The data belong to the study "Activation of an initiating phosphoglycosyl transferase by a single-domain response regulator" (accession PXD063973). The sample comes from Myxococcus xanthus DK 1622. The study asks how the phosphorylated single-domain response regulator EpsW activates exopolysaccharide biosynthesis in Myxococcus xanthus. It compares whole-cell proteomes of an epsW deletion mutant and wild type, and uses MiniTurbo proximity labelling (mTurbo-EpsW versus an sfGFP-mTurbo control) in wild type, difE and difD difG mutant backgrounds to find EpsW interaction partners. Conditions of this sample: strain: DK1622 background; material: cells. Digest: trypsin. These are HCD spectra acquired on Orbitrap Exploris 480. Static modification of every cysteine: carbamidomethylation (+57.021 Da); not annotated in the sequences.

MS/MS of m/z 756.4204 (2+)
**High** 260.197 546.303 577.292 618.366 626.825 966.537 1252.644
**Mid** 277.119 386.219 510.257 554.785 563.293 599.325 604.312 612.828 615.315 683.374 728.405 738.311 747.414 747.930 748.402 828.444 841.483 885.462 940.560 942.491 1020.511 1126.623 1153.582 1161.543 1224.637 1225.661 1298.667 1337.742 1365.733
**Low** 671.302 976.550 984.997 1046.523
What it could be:
1) FEIRPGQGGPNVLK 0.99
Elemental formula: C68H110N20O19
Monoisotopic mass: 1510.8256 Da
Share of listed intensity explained: 60%
Cleavages seen: 8 of 13
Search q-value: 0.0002
From protein: 1,4-alpha-glucan branching enzyme GlgB (glgB, Q1D654)
Residues: 192-205
Protein's organism: Myxococcus xanthus
Precursor neutral mass: 1510.826 Da
Stretches of unproven order: F1-E2, I3-R4, P5-Q7, P10-N11
Peak labels: 260.197 is y2, 966.537 is y10, 618.366 is y12 2+, 277.119 is b2, 546.303 is b4, 828.444 is b7, 885.462 is b8, 942.491 is b9, 1153.582 is b11, 577.292 is b11 2+, 1252.644 is b12, 626.825 is b12 2+, 1365.733 is b13, 683.374 is b13 2+, 1337.742 is a13, 747.414 is p-H2O 2+